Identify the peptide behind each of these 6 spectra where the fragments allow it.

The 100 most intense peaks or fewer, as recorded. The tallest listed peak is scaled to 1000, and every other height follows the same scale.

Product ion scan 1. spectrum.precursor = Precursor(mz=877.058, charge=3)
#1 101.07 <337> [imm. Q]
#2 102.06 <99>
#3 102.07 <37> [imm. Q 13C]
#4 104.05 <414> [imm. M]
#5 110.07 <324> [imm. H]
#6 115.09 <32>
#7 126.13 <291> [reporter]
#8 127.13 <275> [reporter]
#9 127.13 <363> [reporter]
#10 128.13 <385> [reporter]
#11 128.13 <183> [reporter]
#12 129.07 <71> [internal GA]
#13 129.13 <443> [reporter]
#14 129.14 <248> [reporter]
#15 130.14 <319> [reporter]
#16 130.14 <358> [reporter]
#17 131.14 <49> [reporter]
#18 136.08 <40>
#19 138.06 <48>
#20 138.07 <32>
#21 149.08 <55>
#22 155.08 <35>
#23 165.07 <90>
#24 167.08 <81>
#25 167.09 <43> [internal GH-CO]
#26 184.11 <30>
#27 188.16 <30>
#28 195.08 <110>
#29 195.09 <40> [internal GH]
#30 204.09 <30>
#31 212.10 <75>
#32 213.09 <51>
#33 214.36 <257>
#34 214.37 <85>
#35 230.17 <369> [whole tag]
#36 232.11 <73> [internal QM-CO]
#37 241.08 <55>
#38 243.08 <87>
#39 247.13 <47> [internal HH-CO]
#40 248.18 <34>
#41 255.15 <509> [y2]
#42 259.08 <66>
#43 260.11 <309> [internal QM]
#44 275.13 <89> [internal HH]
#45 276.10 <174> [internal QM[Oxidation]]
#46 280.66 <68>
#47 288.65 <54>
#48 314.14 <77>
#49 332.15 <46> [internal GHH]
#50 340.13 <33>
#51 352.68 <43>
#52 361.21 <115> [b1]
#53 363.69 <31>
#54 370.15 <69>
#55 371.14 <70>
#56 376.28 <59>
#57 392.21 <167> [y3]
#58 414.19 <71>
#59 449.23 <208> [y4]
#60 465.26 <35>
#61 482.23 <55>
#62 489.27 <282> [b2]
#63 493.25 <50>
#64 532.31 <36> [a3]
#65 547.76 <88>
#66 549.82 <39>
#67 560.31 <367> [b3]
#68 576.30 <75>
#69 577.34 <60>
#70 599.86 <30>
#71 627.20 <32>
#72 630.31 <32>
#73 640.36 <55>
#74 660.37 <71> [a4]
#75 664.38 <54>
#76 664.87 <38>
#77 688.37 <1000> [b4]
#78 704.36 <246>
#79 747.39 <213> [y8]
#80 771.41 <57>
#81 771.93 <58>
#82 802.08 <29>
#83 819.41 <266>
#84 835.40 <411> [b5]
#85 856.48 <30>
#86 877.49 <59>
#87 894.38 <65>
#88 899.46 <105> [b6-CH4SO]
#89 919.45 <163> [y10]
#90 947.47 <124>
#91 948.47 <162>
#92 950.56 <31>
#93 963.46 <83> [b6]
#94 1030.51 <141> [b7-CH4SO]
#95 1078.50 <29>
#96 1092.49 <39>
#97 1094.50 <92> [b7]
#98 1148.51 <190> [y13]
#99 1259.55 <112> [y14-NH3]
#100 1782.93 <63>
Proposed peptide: [TMT6plex]-MQAQM[Oxidation]QMQMQGGDGDGGALGHHV
Estimated probability: 55%
Lower-ranked matches: [TMT6plex]-MQAQMQM[Oxidation]QMQGGDGDGGALGHHV (prob. 40%)

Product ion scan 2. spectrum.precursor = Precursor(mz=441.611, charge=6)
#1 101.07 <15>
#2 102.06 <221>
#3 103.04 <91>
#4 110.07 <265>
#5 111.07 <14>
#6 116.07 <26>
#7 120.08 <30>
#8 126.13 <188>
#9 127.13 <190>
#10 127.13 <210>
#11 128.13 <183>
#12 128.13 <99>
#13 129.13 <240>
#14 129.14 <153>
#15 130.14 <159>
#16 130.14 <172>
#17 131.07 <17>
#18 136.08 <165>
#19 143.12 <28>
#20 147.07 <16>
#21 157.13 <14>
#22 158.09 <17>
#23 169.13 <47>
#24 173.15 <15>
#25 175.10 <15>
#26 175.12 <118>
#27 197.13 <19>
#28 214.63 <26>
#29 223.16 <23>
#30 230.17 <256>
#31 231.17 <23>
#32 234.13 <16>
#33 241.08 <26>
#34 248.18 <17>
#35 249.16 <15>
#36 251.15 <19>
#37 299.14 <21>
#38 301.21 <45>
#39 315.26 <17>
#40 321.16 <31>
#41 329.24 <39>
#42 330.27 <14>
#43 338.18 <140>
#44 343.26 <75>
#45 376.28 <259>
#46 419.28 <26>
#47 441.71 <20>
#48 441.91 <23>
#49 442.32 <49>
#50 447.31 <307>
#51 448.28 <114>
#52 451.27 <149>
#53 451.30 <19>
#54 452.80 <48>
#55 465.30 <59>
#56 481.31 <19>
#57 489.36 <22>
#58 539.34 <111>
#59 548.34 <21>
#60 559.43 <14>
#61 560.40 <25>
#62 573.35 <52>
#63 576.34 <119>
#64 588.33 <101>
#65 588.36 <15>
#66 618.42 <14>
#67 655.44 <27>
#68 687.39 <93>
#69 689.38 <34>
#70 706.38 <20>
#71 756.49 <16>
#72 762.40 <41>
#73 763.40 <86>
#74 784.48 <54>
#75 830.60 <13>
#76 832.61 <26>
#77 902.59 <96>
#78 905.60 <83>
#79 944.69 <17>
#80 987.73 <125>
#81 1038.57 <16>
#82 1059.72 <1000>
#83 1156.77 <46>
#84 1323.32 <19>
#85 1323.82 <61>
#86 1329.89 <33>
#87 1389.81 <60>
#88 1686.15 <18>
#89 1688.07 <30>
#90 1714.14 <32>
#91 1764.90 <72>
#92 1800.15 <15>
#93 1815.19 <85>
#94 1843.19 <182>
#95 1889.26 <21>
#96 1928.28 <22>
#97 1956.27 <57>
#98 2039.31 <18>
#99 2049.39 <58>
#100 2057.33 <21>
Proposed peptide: no peptide assigned

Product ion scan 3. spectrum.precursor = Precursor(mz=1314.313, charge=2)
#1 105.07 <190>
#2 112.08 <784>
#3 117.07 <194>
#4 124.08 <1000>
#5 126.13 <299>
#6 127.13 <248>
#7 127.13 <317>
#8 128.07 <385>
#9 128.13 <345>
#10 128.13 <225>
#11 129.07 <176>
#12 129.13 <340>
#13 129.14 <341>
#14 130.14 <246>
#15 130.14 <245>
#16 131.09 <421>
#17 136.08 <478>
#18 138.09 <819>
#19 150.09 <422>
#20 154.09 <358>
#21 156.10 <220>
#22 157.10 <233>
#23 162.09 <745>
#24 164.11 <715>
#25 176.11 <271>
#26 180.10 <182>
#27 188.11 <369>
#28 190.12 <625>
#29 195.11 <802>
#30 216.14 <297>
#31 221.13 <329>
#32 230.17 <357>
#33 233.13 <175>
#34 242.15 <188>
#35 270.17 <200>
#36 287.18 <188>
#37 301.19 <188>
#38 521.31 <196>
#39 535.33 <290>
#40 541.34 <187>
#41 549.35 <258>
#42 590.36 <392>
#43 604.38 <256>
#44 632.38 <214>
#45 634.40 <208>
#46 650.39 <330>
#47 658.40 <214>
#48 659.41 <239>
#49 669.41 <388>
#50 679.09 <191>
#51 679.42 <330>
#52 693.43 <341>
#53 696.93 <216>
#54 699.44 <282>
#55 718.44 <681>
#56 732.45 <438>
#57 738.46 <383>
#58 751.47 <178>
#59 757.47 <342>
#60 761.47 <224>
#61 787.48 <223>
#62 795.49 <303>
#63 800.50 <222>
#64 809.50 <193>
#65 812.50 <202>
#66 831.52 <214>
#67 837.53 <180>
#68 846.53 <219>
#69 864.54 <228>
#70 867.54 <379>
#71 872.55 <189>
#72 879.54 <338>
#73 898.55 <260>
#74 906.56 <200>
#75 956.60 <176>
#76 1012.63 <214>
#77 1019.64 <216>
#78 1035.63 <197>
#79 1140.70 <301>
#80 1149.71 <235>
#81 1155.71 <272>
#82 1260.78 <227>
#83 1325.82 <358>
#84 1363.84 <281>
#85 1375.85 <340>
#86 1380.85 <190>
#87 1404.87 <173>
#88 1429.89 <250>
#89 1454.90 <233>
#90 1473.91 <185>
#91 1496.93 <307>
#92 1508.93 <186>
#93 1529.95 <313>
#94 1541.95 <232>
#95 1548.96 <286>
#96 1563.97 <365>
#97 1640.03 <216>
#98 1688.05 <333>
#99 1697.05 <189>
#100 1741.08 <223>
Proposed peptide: unidentified

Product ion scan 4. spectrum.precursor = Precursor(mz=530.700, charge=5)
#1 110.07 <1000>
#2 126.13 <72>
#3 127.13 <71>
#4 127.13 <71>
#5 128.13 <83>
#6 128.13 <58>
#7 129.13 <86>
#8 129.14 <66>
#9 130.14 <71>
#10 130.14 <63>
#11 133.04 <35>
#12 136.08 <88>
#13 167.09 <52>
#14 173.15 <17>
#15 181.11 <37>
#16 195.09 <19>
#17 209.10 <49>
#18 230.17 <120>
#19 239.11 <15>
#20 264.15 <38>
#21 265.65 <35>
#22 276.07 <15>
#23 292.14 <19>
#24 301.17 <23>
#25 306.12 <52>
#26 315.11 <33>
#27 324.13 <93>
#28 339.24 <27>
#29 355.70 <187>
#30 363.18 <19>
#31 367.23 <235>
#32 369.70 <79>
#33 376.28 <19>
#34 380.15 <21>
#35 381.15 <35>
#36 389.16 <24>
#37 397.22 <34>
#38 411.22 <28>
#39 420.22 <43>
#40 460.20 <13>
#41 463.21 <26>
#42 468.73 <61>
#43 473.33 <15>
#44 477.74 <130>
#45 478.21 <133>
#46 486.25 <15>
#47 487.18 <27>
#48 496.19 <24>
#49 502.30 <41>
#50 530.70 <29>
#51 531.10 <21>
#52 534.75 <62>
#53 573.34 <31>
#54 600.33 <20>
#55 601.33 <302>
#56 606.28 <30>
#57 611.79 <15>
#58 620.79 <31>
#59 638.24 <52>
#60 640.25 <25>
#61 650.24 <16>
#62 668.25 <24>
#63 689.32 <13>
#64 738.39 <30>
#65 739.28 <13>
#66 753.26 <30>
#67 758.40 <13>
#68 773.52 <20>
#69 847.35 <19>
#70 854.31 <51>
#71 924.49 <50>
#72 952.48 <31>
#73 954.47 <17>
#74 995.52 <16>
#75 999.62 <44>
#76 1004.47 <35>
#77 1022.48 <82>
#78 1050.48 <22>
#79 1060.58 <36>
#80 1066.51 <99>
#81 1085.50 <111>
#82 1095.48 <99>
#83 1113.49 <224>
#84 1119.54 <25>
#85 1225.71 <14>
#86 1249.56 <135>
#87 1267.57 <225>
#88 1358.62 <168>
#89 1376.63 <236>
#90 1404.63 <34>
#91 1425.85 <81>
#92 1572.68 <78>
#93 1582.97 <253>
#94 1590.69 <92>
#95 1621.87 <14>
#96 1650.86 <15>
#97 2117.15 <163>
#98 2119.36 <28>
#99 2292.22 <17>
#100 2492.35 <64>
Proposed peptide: no peptide assigned

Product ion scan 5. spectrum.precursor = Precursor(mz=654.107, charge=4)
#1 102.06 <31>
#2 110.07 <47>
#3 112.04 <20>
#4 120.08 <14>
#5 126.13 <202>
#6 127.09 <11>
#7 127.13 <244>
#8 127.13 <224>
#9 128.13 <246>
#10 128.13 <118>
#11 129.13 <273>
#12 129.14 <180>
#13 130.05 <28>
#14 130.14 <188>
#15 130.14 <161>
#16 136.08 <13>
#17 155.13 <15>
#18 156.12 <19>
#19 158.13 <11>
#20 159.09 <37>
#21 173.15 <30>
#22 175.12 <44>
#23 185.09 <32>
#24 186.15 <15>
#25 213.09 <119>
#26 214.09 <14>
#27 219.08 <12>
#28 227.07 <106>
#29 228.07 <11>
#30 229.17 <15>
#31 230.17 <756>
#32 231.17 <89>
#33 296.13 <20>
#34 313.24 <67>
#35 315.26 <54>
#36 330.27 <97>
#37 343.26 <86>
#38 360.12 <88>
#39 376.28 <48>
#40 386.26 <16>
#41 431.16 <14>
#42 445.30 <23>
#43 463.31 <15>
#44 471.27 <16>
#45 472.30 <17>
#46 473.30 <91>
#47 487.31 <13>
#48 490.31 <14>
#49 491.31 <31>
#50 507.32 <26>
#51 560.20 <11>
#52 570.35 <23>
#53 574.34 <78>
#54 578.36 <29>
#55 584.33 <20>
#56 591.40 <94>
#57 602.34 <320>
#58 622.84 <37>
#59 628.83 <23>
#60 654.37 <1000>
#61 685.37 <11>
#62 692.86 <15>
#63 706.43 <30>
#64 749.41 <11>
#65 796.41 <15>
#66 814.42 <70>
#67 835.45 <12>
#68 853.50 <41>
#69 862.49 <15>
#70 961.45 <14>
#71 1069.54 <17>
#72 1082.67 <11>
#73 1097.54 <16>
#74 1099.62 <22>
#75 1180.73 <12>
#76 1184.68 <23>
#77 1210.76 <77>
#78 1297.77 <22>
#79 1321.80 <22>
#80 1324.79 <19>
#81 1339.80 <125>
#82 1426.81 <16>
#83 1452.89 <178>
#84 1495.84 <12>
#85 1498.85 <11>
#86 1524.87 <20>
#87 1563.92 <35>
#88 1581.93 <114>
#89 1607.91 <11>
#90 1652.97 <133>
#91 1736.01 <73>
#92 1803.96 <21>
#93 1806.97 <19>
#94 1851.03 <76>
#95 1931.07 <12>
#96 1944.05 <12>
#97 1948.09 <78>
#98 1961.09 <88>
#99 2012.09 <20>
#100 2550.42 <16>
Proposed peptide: none found

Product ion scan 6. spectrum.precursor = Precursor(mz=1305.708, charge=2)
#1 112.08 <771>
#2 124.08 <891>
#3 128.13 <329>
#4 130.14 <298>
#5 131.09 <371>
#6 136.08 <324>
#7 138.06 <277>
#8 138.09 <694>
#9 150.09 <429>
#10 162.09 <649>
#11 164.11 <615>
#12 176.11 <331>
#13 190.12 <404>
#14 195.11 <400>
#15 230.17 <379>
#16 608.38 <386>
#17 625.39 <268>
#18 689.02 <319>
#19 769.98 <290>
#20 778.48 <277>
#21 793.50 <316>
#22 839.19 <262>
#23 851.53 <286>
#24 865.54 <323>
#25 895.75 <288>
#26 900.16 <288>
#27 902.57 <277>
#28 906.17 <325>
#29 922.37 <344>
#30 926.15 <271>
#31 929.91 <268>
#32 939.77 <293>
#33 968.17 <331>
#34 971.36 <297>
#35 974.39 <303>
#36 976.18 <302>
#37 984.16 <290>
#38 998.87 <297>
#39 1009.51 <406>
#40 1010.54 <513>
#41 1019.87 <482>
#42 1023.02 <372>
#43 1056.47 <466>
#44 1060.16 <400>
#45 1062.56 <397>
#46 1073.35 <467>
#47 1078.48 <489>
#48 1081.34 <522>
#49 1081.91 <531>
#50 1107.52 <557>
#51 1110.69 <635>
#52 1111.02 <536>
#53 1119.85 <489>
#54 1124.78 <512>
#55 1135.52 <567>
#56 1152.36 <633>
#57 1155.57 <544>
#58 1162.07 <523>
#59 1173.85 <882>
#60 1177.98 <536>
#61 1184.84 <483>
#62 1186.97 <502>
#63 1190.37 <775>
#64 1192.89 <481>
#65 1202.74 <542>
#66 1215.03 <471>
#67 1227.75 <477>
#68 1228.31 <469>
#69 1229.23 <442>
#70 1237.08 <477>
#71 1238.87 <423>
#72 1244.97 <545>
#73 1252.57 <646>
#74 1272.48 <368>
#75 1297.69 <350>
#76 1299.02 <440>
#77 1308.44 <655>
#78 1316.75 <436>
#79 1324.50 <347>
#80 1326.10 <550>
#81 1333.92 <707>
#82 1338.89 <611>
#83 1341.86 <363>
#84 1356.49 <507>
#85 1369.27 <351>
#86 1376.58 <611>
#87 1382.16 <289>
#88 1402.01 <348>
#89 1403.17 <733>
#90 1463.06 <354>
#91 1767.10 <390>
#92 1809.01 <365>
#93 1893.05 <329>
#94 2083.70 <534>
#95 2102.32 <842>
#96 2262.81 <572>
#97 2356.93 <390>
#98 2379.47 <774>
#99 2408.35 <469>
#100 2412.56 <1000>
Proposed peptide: unknown

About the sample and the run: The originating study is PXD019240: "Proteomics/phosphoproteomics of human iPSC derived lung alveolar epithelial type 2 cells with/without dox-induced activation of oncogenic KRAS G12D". Sample species: Homo sapiens. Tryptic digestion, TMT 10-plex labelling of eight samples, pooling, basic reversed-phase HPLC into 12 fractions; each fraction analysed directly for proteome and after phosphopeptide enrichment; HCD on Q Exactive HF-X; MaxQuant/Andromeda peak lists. Digest: trypsin. Mass spectrometer used: Q Exactive HF-X. Charge deconvolution was applied to those fragments whose charge was readable.